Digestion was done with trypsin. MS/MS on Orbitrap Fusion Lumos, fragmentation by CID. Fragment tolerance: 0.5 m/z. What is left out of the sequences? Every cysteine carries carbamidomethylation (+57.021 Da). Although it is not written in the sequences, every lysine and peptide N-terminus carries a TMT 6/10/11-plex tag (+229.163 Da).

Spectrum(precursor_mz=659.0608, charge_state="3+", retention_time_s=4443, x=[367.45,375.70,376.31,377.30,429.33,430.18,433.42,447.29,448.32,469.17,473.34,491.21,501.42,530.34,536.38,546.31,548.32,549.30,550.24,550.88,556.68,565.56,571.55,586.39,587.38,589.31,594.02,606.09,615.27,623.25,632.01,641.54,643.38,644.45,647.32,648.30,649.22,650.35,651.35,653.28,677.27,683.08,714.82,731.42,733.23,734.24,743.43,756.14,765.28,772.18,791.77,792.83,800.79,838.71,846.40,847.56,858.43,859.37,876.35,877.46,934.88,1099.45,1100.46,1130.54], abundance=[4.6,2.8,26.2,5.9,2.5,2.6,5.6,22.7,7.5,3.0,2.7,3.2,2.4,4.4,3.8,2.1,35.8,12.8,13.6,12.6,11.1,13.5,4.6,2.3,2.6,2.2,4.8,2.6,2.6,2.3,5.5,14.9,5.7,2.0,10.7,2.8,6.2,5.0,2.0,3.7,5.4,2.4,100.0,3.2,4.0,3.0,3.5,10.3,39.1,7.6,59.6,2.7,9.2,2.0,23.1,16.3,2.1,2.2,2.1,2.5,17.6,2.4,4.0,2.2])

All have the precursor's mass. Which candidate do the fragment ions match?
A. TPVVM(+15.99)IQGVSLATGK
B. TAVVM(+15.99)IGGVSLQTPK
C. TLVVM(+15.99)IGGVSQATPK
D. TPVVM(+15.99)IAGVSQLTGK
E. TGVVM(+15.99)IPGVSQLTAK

E fits best. Matched b and y ions: 2 for A, 4 for B, 3 for C, 3 for D and 9 for E.

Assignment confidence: 99%
Interpreted peaks: 376.31 = y1, 377.30 = y1 iso1, 447.29 = y2, 448.32 = y2 iso1, 530.34 = y3-H2O, 548.32 = y3, 549.30 = y3 iso1, 550.24 = b9 2+, 556.68 = y9-H2O 2+ or y9-NH3 2+, 565.56 = y9 2+, 586.39 = b4, 643.38 = y4-H2O, 714.82 = b12 2+, 756.14 = b13-H2O 2+, 765.28 = b13 2+, 791.77 = b14-H2O 2+, 800.79 = b14 2+, 846.40 = b6